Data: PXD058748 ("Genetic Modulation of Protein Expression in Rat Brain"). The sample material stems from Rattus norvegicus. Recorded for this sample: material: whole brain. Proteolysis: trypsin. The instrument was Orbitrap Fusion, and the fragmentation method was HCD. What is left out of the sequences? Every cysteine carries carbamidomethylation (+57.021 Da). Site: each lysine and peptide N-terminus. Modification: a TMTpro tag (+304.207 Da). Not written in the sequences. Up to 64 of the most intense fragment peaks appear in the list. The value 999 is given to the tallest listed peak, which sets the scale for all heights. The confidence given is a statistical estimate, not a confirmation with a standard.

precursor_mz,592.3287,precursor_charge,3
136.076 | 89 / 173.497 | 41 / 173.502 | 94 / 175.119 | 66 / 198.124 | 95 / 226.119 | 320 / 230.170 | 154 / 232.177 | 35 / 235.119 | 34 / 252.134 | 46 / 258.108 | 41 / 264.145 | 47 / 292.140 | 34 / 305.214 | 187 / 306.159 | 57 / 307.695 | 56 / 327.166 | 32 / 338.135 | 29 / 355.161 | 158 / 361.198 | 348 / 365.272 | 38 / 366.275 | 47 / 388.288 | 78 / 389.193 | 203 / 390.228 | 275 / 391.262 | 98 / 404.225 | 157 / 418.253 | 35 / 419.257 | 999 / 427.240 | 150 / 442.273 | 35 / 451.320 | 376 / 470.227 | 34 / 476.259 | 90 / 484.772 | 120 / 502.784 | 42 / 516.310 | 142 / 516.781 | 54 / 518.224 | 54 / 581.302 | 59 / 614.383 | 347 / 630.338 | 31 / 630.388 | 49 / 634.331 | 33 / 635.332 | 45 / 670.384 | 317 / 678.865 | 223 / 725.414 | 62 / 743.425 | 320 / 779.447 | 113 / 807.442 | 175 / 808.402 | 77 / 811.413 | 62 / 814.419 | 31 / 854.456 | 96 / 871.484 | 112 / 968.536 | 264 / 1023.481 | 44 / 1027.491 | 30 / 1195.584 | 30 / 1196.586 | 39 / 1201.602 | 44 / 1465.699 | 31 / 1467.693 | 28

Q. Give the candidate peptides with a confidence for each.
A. NPPGHPQEYK
Reliability: 0.99
Alternatives: none in contention

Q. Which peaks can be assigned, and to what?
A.
b_1 419.257
y_1 451.320
y_2 614.383
y_3 743.425
internal PQ 226.119
b_4 670.384
y_5 968.536
y_9++ 678.865
internal PPGH 389.193
intact tag 305.214
b_5 807.442
internal PQE 355.161
b_5++ 404.225
y_4-H2O++ 427.240
b_2 516.310
y_5++ 484.772
a_5 779.447
y_4 871.484
a_1 391.262
y_4-NH3 854.456
internal PQ-CO 198.124
y_5-NH3++ 476.259
immonium Y 136.076
y_3-H2O 725.414
b_8++ 581.302
y_2++ 307.695
b_7++ 516.781
internal PQEY 518.224
internal PPG 252.134
internal QE 258.108
internal HP 235.119
internal PGH 292.140
y_8++ 630.338

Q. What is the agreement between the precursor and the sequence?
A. Calculation gives m/z 592.3292, hence an error of -0.9 ppm.

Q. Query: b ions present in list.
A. b1, b2, b4, b5, b7 and b8.

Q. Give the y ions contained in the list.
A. y1, y2, y3, y4, y5, y8 and y9.

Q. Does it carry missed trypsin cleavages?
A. Zero missed sites.